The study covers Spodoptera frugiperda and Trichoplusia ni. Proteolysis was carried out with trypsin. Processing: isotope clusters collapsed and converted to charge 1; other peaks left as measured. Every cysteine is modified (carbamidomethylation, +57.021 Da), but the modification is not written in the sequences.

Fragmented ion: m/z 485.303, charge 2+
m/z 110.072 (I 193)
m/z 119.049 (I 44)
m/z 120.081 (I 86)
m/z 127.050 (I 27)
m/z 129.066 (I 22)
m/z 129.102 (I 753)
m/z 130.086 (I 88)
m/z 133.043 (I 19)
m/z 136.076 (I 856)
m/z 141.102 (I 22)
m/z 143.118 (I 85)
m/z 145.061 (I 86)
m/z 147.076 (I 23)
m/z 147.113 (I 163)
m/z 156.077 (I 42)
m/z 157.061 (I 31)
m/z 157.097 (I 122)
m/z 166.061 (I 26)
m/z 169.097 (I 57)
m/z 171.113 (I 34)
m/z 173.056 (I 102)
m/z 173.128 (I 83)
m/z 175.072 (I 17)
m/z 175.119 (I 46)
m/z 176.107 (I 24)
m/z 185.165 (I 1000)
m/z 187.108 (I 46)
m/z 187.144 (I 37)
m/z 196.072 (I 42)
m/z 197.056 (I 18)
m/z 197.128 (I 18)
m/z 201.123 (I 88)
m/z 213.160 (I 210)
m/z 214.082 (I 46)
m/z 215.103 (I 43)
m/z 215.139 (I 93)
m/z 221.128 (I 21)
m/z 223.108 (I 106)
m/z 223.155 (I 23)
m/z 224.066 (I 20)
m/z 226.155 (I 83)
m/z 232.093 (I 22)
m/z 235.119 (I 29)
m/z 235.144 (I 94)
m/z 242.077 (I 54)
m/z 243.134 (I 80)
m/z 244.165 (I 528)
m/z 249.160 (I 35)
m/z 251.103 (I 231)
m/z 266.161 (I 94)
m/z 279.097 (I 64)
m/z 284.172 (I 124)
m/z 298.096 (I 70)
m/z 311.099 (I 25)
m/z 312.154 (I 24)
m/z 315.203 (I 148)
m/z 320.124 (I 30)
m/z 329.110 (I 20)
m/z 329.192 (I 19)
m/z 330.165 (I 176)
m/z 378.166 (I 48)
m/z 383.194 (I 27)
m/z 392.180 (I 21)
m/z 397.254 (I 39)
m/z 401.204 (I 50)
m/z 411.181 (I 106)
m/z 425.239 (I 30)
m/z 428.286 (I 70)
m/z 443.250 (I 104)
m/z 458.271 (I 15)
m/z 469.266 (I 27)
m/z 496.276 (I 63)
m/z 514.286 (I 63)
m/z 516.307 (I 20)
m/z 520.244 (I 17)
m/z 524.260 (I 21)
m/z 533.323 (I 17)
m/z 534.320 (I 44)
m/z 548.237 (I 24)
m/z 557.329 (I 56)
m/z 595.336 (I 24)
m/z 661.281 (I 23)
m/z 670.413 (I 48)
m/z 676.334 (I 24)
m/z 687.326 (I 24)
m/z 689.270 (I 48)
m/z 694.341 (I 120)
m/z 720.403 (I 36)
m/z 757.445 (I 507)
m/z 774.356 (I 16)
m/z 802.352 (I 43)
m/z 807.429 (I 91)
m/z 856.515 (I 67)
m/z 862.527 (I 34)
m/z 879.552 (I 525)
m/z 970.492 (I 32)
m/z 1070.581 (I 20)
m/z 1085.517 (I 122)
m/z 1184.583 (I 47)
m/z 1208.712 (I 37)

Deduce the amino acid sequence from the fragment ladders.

For the precursor at m/z 485.303 in charge state 2+, the neutral mass is 968.591 Da.

y ladder as read from the C-terminus, with water plus a proton (19.018) as the base:
y1 147.113: +128.095 = K
y2 244.165: +97.052 = P
y3 315.203: +71.038 = A
y4 428.286: +113.083 = L/I
y5 557.329: +129.043 = E
y6 670.413: +113.084 = L/I
y7 757.445: +87.032 = S
y8 856.515: +99.070 = V
Delta (MH+ - last y): 113.08 = L/I

The assignment is LVSLELAPK, and calculation gives its mass as 968.591 Da. The ladders do not distinguish L from I.

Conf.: 99%
Fragment assignments: {"y1-H2O+": 129.102, "y1-NH3+": 130.086, "y1+": 147.113, "a2+": 185.165, "b2+": 213.160, "y2-H2O+": 226.155, "y2+": 244.165, "SLE-H2O internal": 312.154, "y3+": 315.203, "SLE internal": 330.165, "y4+": 428.286, "SLEL internal": 443.250, "y5+": 557.329, "y6+": 670.413, "y7+": 757.445, "y8+": 856.515}